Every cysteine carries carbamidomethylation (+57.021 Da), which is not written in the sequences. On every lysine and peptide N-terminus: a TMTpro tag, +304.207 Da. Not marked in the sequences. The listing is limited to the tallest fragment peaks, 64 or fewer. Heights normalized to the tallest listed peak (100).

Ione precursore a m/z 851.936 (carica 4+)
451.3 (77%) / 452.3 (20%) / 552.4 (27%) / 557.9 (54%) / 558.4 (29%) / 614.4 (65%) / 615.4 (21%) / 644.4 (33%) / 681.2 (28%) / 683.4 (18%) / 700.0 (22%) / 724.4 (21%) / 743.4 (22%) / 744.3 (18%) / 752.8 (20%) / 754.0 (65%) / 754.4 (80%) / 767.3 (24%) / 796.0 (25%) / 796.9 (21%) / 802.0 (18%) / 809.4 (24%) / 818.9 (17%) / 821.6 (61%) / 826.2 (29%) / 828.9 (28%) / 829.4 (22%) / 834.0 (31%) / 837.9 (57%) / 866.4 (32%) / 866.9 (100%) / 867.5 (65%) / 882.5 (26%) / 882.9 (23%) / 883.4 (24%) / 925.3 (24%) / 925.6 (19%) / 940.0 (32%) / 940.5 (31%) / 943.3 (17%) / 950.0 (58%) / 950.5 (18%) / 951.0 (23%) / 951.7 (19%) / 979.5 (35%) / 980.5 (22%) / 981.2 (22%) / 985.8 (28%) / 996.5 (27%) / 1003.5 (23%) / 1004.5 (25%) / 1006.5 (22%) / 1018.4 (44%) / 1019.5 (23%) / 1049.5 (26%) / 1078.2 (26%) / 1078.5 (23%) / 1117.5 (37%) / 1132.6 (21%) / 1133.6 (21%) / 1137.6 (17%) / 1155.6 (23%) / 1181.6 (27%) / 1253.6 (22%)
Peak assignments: y1+ +K = 451.3, y2+ +Y = 614.4, y3+ +E = 743.4, y11++ = 821.6, y13++ +QE = 950.0, y14++ +I = 1006.5, b9+ = 1132.6, b12++ +FNI = 754.4, b14++ +QE = 882.5, y1+ isotope = 452.3, y2+ isotope = 615.4
Peptide: LLGADSATVFNIQEPEEETANQEYK
Est. probability: 90%
Modified residues: only the fixed ones
Share of listed intensity explained: 24%
Cleavages seen: 7 of 24
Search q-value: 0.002
Source protein: Palladin (PALLD, Q8WX93)
Protein's organism: Homo sapiens
Measured neutral mass: 3403.715 Da
Order not fixed by the main ion series: L1-V9, F10-N11, Q13-E14, P15-Q22

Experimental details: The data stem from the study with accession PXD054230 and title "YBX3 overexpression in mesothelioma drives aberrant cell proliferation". Sampled organism(s): Homo sapiens. Sample conditions: material: cultured cells; mixed conditions: mesothelioma patient-derived cell lines 7T, 8T, 13T and healthy primary control cells. The proteins underwent trypsin digestion. These are CID spectra acquired on Orbitrap Fusion Lumos. Fragment tolerance: 0.5 m/z.